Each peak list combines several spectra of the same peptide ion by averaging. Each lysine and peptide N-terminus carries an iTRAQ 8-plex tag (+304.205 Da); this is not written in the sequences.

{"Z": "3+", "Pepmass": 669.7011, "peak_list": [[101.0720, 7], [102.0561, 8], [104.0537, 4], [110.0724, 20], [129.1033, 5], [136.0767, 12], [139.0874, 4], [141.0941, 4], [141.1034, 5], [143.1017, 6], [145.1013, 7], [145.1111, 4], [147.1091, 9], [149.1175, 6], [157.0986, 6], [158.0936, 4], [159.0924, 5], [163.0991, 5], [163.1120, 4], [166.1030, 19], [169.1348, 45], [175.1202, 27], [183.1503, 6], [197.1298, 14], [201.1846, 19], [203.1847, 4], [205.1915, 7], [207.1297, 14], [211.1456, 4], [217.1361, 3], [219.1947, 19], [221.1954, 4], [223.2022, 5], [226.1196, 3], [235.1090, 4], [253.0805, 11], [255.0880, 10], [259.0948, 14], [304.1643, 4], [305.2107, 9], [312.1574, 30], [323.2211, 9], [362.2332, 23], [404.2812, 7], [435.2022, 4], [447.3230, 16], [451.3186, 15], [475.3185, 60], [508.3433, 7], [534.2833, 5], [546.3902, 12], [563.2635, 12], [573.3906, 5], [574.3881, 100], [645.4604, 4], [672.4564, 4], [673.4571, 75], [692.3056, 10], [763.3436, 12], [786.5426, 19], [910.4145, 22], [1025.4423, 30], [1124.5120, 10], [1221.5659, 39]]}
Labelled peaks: 101.0720 immonium Q, 102.0561 immonium E, 104.0537 immonium M, 158.0936 y1-NH3+, 169.1348 int PV-CO, 175.1202 y1+, 183.1503 int IP-CO, 197.1298 int PV, 211.1456 int IP, 304.1643 y2+, 305.2107 tag ion, 312.1574 int PVD, 362.2332 b1+, 435.2022 y3+, 447.3230 a2+, 475.3185 b2+, 546.3902 a3+, 563.2635 y4+, 574.3881 b3+, 645.4604 a4+, 673.4571 b4+, 692.3056 y5+, 763.3436 y6+, 786.5426 b5+, 910.4145 y7+, 1025.4423 y8+, 1124.5120 y9+, 1221.5659 y10+
Rank 1: GLVVIPVDFAEQMER (0.99)
Theoretical neutral mass: 2006.0814 Da
Explained intensity: 68%
Backbone bonds with an ion: 14 of 14

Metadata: Sample origin: Escherichia coli. MS/MS fragmentation: HCD.